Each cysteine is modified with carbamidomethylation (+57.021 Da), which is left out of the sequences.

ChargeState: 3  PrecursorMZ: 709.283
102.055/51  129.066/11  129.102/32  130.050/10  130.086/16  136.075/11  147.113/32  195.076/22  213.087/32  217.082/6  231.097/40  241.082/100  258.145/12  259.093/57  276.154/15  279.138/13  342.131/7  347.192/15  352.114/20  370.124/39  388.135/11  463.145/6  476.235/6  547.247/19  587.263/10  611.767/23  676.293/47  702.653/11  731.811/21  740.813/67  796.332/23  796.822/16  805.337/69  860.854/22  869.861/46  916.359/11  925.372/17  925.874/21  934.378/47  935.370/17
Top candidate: EEEEEEEENRMSEEAEK [very high]
Formula: C82H128N22O42S
Theoretical neutral mass: 2124.8277 Da
Share of listed intensity explained: 84%
Observed mass: 2124.827 Da
Fragment matches:
102.055/51 [a1]  129.066/11 [unknown]  129.102/32 [y1-H2O]  130.050/10 [unknown]  130.086/16 [y1-NH3]  136.075/11 [unknown]  147.113/32 [y1]  195.076/22 [unknown]  213.087/32 [unknown]  217.082/6 [SE internal]  231.097/40 [a2]  241.082/100 [b2-H2O]  258.145/12 [y2-H2O]  259.093/57 [b2]  276.154/15 [y2]  279.138/13 [unknown]  342.131/7 [unknown]  347.192/15 [y3]  352.114/20 [unknown]  370.124/39 [b3-H2O]  388.135/11 [b3]  463.145/6 [unknown]  476.235/6 [y4]  547.247/19 [y9^2]  587.263/10 [y5-H2O]  611.767/23 [y10^2]  676.293/47 [y11^2]  702.653/11 [unknown]  731.811/21 [y12-H2O^2]  740.813/67 [y12^2]  796.332/23 [y13-H2O^2]  796.822/16 [y13-NH3^2]  805.337/69 [y13^2]  860.854/22 [y14-H2O^2]  869.861/46 [y14^2]  916.359/11 [unknown]  925.372/17 [y15-H2O^2]  925.874/21 [y15-NH3^2]  934.378/47 [y15^2]  935.370/17 [unknown]

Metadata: This one is from Homo sapiens. Sample details: material: colorectal tissue, microdissected cells (FFPE); clinical group: adenoma. The protein sample was treated with trypsin for digestion. The spectra were recorded with HCD fragmentation.